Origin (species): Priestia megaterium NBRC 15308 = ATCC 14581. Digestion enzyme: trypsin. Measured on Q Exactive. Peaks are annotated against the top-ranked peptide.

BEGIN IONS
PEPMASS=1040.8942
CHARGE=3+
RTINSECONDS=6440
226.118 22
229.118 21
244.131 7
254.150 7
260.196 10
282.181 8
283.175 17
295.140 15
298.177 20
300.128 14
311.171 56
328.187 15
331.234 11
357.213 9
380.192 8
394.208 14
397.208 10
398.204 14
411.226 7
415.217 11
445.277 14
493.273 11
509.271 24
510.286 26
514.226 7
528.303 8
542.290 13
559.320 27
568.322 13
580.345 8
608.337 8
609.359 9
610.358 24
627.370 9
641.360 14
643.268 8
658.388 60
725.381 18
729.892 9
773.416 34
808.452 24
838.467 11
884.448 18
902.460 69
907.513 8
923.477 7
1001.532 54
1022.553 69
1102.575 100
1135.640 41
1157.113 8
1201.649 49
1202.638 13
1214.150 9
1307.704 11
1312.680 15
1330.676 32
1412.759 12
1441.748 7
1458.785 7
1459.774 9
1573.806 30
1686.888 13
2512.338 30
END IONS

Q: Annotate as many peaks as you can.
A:
y2	260.196
y3	331.234
y4	445.277
y5	559.320
y6	658.388
y7	773.416
y8	902.460
y9	1001.532
y10	1102.575
y11	1201.649
y12	1330.676
y13	1458.785
y13²⁺	729.892
y14	1573.806
y15	1686.888
y21²⁺	1157.113
b3	298.177
b5	509.271
b6	608.337
b8	808.452
b10	1022.553
b11	1135.640
y5-NH3	542.290
y6-NH3	641.360
y8-H2O	884.448
y12-H2O	1312.680
y13-NH3	1441.748
a6	580.345
int(DL)	229.118
int(DK)	244.131
int(NNA)	300.128
int(PNV)	311.171
int(LVD)	328.187
int(LDK)	357.213
int(PNVS)	398.204
int(SLVD)	415.217
int(PNVSLV)	610.358

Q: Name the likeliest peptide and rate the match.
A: VPTPNVSLVDLVAELDKEVTVEDVNNALK
Reliability: 99%

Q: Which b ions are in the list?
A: b3, b5, b6, b8, b10 and b11.

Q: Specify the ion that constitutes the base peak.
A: Identity of m/z 1102.575: y10 - the last 10 residues (TVEDVNNALK), charge 1+.